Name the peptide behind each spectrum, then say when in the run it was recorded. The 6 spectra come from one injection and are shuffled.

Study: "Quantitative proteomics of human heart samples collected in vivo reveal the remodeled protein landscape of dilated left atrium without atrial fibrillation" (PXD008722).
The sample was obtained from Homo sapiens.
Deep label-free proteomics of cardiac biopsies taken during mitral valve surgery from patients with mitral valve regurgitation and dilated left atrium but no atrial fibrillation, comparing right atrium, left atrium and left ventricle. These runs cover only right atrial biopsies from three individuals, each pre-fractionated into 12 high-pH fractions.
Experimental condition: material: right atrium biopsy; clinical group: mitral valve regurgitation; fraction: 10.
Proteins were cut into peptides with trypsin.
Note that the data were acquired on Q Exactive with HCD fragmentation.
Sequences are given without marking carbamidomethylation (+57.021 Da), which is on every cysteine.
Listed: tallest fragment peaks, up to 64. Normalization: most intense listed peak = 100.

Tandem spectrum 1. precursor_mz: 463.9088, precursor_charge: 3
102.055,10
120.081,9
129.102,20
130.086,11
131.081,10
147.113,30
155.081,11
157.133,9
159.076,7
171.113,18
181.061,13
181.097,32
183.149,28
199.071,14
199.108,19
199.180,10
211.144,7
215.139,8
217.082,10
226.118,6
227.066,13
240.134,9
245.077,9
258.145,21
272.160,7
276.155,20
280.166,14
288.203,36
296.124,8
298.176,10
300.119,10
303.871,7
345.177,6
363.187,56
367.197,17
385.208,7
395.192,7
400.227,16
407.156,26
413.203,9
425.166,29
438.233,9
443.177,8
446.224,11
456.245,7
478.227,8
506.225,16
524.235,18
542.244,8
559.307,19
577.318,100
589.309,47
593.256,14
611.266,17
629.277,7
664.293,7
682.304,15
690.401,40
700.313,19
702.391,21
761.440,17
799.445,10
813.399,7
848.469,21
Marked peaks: 147.113 (y1+ +K) | 276.155 (y2+ +E) | 363.187 (y3+ +S) | 577.318 (y5+ +LT) | 690.401 (y6+ +L) | 761.440 (y7+ +A) | 848.469 (y8+ +S) | 245.077 (b2+ +ED) | 443.177 (b4+ +PT) | 542.244 (b5+ +V) | 629.277 (b6+ +S) | 700.313 (b7+ +A) | 813.399 (b8+ +L) | 129.102 (y1-H2O+) | 130.086 (y1-NH3+) | 258.145 (y2-H2O+) | 345.177 (y3-H2O+) | 446.224 (y4-H2O+) | 559.307 (y5-H2O+) | 227.066 (b2-H2O+) | 425.166 (b4-H2O+) | 524.235 (b5-H2O+) | 611.266 (b6-H2O+) | 682.304 (b7-H2O+) | 102.055 (a1+) | 217.082 (a2+) | 131.081 (int(SA-CO)) | 159.076 (int(SA)) | 171.113 (int(PT-CO)) | 181.097 (int(PT-H2O)) | 199.108 (int(PT)) | 215.139 (int(LT)) | 272.160 (int(SAL)) | 280.166 (int(PTV-H2O)) | 298.176 (int(PTV)) | 385.208 (int(PTVS)) | 413.203 (int(DPTV)) | 456.245 (int(PTVSA))
Best candidate: EDPTVSALLTSEK
Confidence: very strong, 99%
RT (min): 42.7

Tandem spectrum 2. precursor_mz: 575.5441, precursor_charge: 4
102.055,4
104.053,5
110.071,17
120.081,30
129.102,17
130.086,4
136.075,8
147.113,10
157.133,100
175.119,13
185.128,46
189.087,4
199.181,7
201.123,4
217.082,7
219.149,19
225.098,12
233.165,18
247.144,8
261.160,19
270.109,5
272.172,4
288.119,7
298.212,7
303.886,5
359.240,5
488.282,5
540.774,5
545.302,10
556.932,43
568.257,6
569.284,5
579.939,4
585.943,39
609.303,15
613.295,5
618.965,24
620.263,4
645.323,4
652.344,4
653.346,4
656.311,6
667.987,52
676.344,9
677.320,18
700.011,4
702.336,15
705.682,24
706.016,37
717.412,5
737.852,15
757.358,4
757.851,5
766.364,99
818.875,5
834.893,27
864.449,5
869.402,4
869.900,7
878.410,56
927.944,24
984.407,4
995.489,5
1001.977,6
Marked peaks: 175.119 (y1+ +R) | 359.240 (y3+ +LA) | 488.282 (y4+ +E) | 540.774 (y9++) | 609.303 (y10++ +H) | 702.336 (y12++ +GE) | 737.852 (y13++ +A) | 766.364 (y14++ +G) | 834.893 (y15++ +H) | 556.932 (y15+++) | 878.410 (y16++ +S) | 585.943 (y16+++) | 927.944 (y17++ +V) | 618.965 (y17+++) | 667.987 (y18+++ +F) | 705.682 (y19+++ +I) | 185.128 (b2+ +AL) | 298.212 (b3+ +I) | 757.358 (y14-H2O++) | 757.851 (y14-NH3++) | 869.402 (y16-H2O++) | 869.900 (y16-NH3++) | 157.133 (a2+) | 219.149 (int(FV-CO)) | 225.098 (int(SH)) | 233.165 (int(IF-CO)) | 247.144 (int(FV)) | 261.160 (int(IF)) | 102.055 (Imm-E) | 110.071 (Imm-H) | 120.081 (Imm-F) | 136.075 (Imm-Y) | 706.016 (y19+++ M+1)
Best candidate: ALIFVSHGAGEHSGRYEELAR
Confidence: very strong, 99%
RT (min): 30.5

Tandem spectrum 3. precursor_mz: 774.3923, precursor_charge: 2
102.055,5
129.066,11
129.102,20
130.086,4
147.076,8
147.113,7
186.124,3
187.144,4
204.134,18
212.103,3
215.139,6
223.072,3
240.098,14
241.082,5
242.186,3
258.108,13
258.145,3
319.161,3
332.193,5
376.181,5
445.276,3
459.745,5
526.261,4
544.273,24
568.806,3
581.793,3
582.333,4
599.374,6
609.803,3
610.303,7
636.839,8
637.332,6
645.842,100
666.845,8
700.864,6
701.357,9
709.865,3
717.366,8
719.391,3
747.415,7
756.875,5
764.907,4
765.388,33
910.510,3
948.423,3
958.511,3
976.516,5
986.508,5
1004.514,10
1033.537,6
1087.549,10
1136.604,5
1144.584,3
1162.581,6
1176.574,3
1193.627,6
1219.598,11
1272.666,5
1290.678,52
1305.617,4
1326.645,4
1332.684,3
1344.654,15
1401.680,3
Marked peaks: 147.113 (y1+ +K) | 204.134 (y2+ +G) | 319.161 (y3+ +D) | 376.181 (y4+ +G) | 544.273 (y6+ +PA) | 910.510 (y9+ +RPI) | 1136.604 (y11+ +PE) | 568.806 (y11++) | 1193.627 (y12+ +G) | 1290.678 (y13+ +P) | 645.842 (y13++) | 258.108 (b2+ +EQ) | 1004.514 (b9+) | 1344.654 (b13+) | 1401.680 (b14+ +G) | 129.102 (y1-H2O+) | 130.086 (y1-NH3+) | 186.124 (y2-H2O+) | 526.261 (y6-H2O+) | 1272.666 (y13-H2O+) | 636.839 (y13-H2O++) | 637.332 (y13-NH3++) | 700.864 (y14-H2O++) | 701.357 (y14-NH3++) | 240.098 (b2-H2O+) | 241.082 (b2-NH3+) | 986.508 (b9-H2O+) | 1326.645 (b13-H2O+) | 102.055 (a1+) | 976.516 (a9+) | 765.388 (parent-H2O++) | 129.066 (int(AG))
Best candidate: EQPGPERPIPAGDGK
Confidence: very strong, 99%
Further peaks fit a co-eluting peptide: LTIGEGQQHHLGGAK, 2+, precursor 773.41. Ions: 215.139 (b2+) | 332.193 (y4+) | 445.276 (y5+) | 582.333 (y6+) | 719.391 (y7+)
RT (min): 15.9

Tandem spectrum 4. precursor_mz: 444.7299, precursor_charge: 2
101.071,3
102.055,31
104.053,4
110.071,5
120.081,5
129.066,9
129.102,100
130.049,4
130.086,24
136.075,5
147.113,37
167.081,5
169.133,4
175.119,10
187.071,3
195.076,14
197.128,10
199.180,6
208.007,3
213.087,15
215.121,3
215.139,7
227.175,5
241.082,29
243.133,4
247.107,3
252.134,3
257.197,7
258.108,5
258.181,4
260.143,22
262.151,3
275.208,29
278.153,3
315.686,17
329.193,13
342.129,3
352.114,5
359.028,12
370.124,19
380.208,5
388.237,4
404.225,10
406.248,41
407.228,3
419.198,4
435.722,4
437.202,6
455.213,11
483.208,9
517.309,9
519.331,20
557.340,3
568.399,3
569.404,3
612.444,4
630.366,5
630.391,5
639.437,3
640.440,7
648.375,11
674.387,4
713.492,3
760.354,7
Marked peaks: 147.113 (y1+ +K) | 275.208 (y2+ +K) | 406.248 (y3+ +M) | 519.331 (y4+ +I) | 648.375 (y5+ +E) | 241.082 (b2+ +[Gln->pyro-Glu]-QE) | 370.124 (b3+ +E) | 483.208 (b4+ +I) | 129.102 (y1-H2O+) | 130.086 (y1-NH3+) | 257.197 (y2-H2O+) | 258.181 (y2-NH3+) | 388.237 (y3-H2O+) | 630.366 (y5-H2O+) | 315.686 (y5-H2O++) | 380.208 (y6-H2O++) | 352.114 (b3-H2O+) | 213.087 (a2+) | 342.129 (a3+) | 455.213 (a4+) | 435.722 (parent-H2O++) | 215.139 (int(EI-CO)) | 243.133 (int(EI)) | 260.143 (int(MK)) | 101.071 (Imm-Q) | 102.055 (Imm-E) | 104.053 (Imm-M)
Best candidate: [Gln->pyro-Glu]-QEEIMKK
Confidence: very strong, 99%
RT (min): 15.9

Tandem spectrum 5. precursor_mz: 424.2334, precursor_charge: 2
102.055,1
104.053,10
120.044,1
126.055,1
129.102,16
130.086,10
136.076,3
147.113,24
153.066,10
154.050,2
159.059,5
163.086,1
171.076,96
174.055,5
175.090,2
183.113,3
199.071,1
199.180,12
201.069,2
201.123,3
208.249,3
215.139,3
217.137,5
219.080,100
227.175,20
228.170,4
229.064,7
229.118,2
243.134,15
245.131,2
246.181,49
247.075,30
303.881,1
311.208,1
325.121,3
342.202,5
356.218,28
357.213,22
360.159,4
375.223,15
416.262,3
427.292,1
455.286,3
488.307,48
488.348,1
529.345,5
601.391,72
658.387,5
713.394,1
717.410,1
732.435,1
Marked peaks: 147.113 (y1+ +K) | 246.181 (y2+ +V) | 375.223 (y3+ +E) | 488.307 (y4+ +L) | 601.391 (y5+ +L) | 732.435 (y6+ +M) | 247.075 (b2+ +DM) | 360.159 (b3+ +L) | 129.102 (y1-H2O+) | 130.086 (y1-NH3+) | 228.170 (y2-H2O+) | 357.213 (y3-H2O+) | 229.064 (b2-H2O+) | 219.080 (a2+) | 199.180 (int(LL-CO)) | 201.123 (int(EV-CO)) | 215.139 (int(LE-CO)) | 217.137 (int(ML-CO)) | 227.175 (int(LL)) | 229.118 (int(EV)) | 243.134 (int(LE)) | 245.131 (int(ML)) | 342.202 (int(LEV)) | 356.218 (int(LLE)) | 455.286 (int(LLEV)) | 102.055 (Imm-E) | 104.053 (Imm-M)
Best candidate: DMLLEVK
Confidence: very strong, 99%
RT (min): 37.4

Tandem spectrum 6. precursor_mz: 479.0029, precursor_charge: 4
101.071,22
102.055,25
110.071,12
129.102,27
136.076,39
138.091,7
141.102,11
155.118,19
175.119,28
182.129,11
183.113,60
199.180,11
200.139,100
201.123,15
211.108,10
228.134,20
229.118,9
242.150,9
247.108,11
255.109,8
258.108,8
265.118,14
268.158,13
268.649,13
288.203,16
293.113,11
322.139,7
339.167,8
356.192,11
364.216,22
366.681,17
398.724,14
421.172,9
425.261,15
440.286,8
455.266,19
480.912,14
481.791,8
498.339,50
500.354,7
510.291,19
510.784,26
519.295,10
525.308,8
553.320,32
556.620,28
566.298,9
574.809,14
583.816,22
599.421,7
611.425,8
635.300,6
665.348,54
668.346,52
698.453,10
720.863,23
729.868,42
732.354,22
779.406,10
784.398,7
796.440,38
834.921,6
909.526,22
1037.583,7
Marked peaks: 175.119 (y1+ +R) | 288.203 (y2+ +L) | 425.261 (y3+ +H) | 553.320 (y4+ +Q) | 668.346 (y5+ +D) | 796.440 (y6+ +K) | 398.724 (y6++) | 909.526 (y7+ +L) | 1037.583 (y8+ +Q) | 519.295 (y8++) | 583.816 (y9++ +E) | 665.348 (y10++ +Y) | 729.868 (y11++ +E) | 779.406 (y12++ +V) | 228.134 (b2+ +NL) | 356.192 (b3+ +Q) | 455.266 (b4+ +V) | 268.649 (y4-NH3++) | 510.291 (y8-H2O++) | 510.784 (y8-NH3++) | 574.809 (y9-H2O++) | 720.863 (y11-H2O++) | 834.921 (y13-NH3++) | 211.108 (b2-NH3+) | 339.167 (b3-NH3+) | 566.298 (b5-H2O+) | 200.139 (a2+) | 201.123 (int(VE-CO)) | 229.118 (int(VE)) | 242.150 (int(LQ)) | 258.108 (int(EQ)) | 265.118 (int(EY-CO)) | 293.113 (int(EY)) | 421.172 (int(YEQ)) | 101.071 (Imm-Q) | 102.055 (Imm-E) | 110.071 (Imm-H) | 136.076 (Imm-Y)
Best candidate: NLQVEYEQLKDQHLR
Confidence: very strong, 99%
RT (min): 35.1